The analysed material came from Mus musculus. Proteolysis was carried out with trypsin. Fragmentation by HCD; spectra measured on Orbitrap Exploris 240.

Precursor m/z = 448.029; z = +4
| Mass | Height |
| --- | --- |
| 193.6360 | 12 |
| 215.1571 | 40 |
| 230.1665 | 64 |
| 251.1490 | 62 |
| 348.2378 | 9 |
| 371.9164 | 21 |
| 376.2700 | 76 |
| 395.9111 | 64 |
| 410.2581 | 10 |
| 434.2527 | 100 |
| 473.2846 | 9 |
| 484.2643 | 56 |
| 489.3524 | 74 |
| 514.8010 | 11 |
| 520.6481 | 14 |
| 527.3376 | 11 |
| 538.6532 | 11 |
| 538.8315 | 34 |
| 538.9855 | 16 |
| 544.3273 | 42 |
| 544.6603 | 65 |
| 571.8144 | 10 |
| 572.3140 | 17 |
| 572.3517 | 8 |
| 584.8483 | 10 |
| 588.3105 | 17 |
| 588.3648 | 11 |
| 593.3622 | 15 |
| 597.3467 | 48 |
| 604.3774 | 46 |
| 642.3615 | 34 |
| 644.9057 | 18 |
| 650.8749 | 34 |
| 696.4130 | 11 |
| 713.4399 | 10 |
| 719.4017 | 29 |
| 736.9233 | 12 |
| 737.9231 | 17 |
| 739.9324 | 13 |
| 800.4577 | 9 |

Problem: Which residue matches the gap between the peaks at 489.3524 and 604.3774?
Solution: The step is 115.0250; aspartate (D) has residue mass 115.0269 and matches it.

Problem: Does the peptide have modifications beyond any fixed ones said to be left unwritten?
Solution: Reportable modification: yes; a TMT 6/10/11-plex tag on the N-terminus, a TMT 6/10/11-plex tag on K5 and a TMT 6/10/11-plex tag on K9.

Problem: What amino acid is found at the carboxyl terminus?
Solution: The residue is lysine (K).

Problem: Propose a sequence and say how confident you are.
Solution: [TMT6plex]-RDLVK[TMT6plex]DDIK[TMT6plex] (prob. 99%)

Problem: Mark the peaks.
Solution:
mz,ion
434.2527,b7+++
376.2700,y1+
489.3524,y2+
230.1665,intact tag
395.9111,b6+++
251.1490,b2++
484.2643,b2-NH3+
597.3467,b3-NH3+
604.3774,y3+
538.8315,y5++
642.3615,b7-NH3++
650.8749,b7++
719.4017,y4+
644.9057,y7++
588.3105,internal-K[TMT6plex]DD
593.3622,b6++
193.6360,b1++
527.3376,b5-NH3++
696.4130,b4-NH3+
588.3648,y6++
713.4399,b4+
584.8483,b6-NH3++
473.2846,internal-K[TMT6plex]D
572.3517,internal-VK[TMT6plex]D

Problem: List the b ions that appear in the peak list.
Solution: b1, b2, b4, b6 and b7.